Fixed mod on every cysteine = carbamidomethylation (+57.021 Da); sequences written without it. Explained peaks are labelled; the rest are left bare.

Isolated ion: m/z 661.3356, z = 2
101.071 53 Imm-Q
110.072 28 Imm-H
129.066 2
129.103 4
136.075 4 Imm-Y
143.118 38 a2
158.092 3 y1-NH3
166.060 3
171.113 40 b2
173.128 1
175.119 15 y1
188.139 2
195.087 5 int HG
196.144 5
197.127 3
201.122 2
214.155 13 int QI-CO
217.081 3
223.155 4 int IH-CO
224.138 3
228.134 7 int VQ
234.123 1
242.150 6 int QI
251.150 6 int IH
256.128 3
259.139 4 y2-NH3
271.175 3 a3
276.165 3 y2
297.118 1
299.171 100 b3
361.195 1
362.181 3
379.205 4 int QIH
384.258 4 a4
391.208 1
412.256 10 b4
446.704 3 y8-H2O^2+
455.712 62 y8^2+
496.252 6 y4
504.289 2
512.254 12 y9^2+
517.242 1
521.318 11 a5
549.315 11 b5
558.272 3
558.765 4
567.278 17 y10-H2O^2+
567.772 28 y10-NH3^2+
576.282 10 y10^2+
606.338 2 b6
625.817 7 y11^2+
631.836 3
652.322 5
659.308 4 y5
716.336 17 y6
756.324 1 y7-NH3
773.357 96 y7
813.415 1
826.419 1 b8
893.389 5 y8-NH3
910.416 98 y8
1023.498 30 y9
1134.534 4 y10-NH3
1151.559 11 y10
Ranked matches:
1. AVQIHGGYGYTR | 0.99
Modified residues: none
Formula: C59H88N18O17
Monoisotopic mass: 1320.6575 Da
Share of listed intensity explained: 93%
Bonds covered: 10 of 11
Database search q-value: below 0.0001
Measured neutral mass: 1320.657 Da
Residues the ladder does not order: G9-Y10

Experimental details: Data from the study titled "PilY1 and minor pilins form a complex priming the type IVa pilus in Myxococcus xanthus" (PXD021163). The origin of the sample is Myxococcus xanthus DK 1622. Sample conditions: strain: DK1622 derivative. The digest was prepared with trypsin. Data were collected on Q Exactive.